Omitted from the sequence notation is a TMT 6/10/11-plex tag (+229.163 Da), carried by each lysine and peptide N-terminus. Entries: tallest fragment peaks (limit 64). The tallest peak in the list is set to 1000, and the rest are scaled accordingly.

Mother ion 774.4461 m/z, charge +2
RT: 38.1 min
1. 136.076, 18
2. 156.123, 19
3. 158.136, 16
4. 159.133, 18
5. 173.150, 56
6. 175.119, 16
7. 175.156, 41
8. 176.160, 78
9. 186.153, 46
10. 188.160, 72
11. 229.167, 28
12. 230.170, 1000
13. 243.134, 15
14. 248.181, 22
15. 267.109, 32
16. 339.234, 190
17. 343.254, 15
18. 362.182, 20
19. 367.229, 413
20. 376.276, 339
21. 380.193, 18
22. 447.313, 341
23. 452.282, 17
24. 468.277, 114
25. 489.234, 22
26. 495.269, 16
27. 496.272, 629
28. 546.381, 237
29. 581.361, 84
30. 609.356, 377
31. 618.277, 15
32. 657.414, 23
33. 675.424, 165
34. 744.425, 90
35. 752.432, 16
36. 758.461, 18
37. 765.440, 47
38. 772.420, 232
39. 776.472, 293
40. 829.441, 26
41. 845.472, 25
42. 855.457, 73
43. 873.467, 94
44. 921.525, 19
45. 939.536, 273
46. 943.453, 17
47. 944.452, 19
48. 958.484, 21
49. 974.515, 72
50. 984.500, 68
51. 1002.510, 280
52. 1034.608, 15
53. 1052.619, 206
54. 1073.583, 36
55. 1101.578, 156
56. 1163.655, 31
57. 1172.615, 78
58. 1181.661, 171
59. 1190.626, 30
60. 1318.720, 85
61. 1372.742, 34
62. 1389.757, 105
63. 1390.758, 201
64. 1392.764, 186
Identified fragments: tag ion = 230.170 | b2+ = 496.272 | b1+ = 367.229 | b3+ = 609.356 | y2+ = 447.313 | y1+ = 376.276 | y5+ = 776.472 | b6+ = 1002.510 | y6+ = 939.536 | y3+ = 546.381 | b4+ = 772.420 | y7+ = 1052.619 | a1+ = 339.234 | y8+ = 1181.661 | y4+ = 675.424 | b7+ = 1101.578 | a2+ = 468.277 | b5+ = 873.467 | a4+ = 744.425 | a3+ = 581.361 | b8+ = 1172.615 | b5-H2O+ = 855.457 | a6+ = 974.515 | b6-H2O+ = 984.500 | prec-H2O++ = 765.440 | a7+ = 1073.583 | y8-H2O+ = 1163.655 | a5+ = 845.472 | y4-H2O+ = 657.414 | y6-H2O+ = 921.525 | imm. Y = 136.076 | y5-H2O+ = 758.461 | y7-H2O+ = 1034.608 | internal EL = 243.134
Candidate: HELYTEVAK
Match confidence: high, 99%
Modified residues: only the fixed ones; Formula: C65[13C]8H116N14[15N]2O20; Calculated monoisotopic mass: 1546.8761 Da; Cleavages seen: 8 of 8; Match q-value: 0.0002; Measured neutral mass: 1546.878 Da

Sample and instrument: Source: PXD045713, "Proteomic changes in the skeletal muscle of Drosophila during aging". The sample under study is from Drosophila melanogaster. The sample: run type: fraction series; strain: w1118; material: thorax (skeletal muscle), male; mixed conditions: age 1 week and 8 weeks; fraction: 13. Digested with trypsin. Which instrument and fragmentation? Orbitrap Fusion and HCD.